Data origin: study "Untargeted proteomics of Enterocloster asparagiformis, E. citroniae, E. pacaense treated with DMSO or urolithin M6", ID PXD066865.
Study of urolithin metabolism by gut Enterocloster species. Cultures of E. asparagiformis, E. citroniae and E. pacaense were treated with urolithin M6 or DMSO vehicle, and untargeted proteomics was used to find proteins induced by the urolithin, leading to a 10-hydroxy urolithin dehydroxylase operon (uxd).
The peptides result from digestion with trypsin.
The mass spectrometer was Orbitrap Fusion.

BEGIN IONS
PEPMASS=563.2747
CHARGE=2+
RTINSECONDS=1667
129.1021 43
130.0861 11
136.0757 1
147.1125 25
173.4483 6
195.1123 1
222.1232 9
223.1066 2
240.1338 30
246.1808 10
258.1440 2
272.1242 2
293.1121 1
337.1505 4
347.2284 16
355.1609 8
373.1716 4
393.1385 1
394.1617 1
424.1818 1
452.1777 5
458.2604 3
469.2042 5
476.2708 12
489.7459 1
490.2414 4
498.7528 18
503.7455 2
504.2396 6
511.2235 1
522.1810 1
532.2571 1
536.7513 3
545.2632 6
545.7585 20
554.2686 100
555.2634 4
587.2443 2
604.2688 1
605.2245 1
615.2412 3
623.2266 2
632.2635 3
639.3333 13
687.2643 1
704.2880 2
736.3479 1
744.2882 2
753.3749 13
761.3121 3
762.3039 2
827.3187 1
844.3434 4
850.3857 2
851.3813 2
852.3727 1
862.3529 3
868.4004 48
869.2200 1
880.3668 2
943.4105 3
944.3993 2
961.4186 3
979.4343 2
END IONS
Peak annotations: y1 +K 147.11; y2 +V 246.18; y3 +T 347.23; y4 +E 476.27; y5 +Y 639.33; y6 +N 753.37; y7 +D 868.40; y8(2+) +K 498.75; b2 +EK 258.14; b3 +D 373.17; b7 880.37; b8 +V 979.43; y1-18 129.10; y1-17 130.09; y4-18 458.26; y6-17 736.35; y7-18 850.39; y7-17 851.38; y8-18(2+) 489.75; y8-17(2+) 490.24; b2-18 240.13; b3-18 355.16; b4-18 469.20; b5-18 632.26; b6-18 761.31; b7-18 862.35; b8-18 961.42; a7 852.37; p-18(2+) 554.27; internal-YE 293.11; internal-DNY 393.14; internal-YET 394.16; internal-DNYE 522.18; immonium Y 136.08
Putative peptide: EKDNYETVK (prob. 99%)
Mods: none
Theoretical neutral mass: 1124.5350 Da
Mass error: -0.1 ppm
Explained intensity: 79%
Bonds covered: 8 of 8
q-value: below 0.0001
Neutral mass: 1124.535 Da